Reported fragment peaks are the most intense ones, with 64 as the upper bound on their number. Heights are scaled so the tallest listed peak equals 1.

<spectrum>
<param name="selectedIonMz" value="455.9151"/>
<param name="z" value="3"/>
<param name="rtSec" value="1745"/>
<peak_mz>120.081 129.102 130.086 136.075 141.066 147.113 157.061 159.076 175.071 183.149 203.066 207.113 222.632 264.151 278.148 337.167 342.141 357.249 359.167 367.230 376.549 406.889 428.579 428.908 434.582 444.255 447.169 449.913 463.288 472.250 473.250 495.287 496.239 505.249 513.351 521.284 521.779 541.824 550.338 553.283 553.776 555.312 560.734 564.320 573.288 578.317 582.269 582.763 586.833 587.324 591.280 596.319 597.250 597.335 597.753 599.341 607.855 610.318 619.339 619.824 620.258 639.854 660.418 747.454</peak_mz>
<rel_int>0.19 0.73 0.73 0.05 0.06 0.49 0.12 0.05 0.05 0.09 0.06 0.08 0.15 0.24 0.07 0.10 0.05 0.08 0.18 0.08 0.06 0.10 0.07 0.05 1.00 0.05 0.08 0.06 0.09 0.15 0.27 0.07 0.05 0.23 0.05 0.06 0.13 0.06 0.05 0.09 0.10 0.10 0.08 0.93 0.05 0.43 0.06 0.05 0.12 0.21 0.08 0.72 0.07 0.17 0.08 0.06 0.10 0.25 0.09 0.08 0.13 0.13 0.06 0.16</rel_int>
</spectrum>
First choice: SDRLM[Oxidation]SFRPIK (99%)
PTMs: oxidation on M5 | Precursor mass error: +0.0 ppm | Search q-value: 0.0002 | Protein: Beta-crystallin B1 (CRYBB1, P07318) | Position in protein: 134-144 | Observed mass: 1364.723 Da | Order not shown by the fragments: none
Explained peaks: imm. F 120.081, y1-H2O 129.102, y1-NH3 130.086, y1 147.113, a2 175.071, b2 203.066, b3-NH3 342.141, y3 357.249, b3 359.167, prec-CH4SO^3+ 434.582, a4 444.255, prec-H2O^3+ 449.913, b4 472.250, y8-H2O^2+ 495.287, b8-H2O^2+ 496.239, b8^2+ 505.249, y4 513.351, b9^2+ 553.776, y10-CH4SO^2+ 607.855, b10^2+ 610.318, y10^2+ 639.854, y5 660.418, y6 747.454

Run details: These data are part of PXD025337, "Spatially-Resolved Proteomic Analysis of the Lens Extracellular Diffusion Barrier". Organism: Bos taurus. Conditions of this sample: material: lens cortex (laser capture microdissected). Cleaved with trypsin. Fragment spectra were generated by HCD and measured on Q Exactive Plus.